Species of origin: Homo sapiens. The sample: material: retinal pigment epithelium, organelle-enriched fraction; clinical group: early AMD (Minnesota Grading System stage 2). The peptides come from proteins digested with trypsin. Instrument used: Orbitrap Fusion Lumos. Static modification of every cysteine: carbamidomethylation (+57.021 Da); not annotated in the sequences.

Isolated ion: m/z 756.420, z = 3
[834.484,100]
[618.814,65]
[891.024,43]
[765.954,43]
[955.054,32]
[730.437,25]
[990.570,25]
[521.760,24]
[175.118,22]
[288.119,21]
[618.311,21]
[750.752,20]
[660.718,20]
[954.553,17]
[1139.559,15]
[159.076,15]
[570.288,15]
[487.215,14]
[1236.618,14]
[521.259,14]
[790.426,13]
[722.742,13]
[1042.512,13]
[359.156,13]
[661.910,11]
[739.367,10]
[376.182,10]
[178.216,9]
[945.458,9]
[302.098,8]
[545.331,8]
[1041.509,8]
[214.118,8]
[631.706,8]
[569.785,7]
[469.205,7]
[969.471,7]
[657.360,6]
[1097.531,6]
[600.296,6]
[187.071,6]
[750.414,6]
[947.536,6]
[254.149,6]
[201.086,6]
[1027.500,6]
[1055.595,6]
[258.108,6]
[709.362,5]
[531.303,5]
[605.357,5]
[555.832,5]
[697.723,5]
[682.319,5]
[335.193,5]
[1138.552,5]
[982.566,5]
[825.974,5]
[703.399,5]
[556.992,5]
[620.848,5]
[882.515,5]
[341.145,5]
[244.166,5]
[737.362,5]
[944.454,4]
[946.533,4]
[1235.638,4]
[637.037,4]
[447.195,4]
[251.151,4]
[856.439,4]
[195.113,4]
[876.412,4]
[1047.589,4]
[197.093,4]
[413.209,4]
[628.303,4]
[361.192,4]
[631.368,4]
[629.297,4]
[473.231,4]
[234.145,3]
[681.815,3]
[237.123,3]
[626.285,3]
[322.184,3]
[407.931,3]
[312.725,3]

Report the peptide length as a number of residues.
20 residues in total.

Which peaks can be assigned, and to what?
175.118 is y1 +R, 954.553 is y8, 555.832 is y9++ +R, 605.357 is y10++ +V, 661.910 is y11++ +L, 730.437 is y12++ +H, 765.954 is y13++ +A, 834.484 is y14++ +H, 891.024 is y15++ +I, 955.054 is y16++ +Q, 990.570 is y17++ +A, 660.718 is y17+++, 722.742 is y19+++ +GE, 159.076 is b2 +TG, 288.119 is b3 +E, 359.156 is b4 +A, 487.215 is b5 +Q, 600.296 is b6 +I, 737.362 is b7 +H, 945.458 is b9 +AH, 473.231 is b9++, 657.360 is b12++ +LVR, 825.974 is y14-NH3++, 882.515 is y15-NH3++, 946.533 is y16-NH3++, 341.145 is b4-H2O, 469.205 is b5-H2O, 1041.509 is b10-NH3, 521.259 is b10-NH3++, 709.362 is a7, 750.414 is precursor-H2O+++, 750.752 is precursor-NH3+++, 187.071 is internal-GE, 201.086 is internal-EA, 251.151 is internal-IH, 258.108 is internal-GEA

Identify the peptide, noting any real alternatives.
TGEAQIHAHLVRPYVGIHLR
Estimated confidence: 0.99
Other candidates: -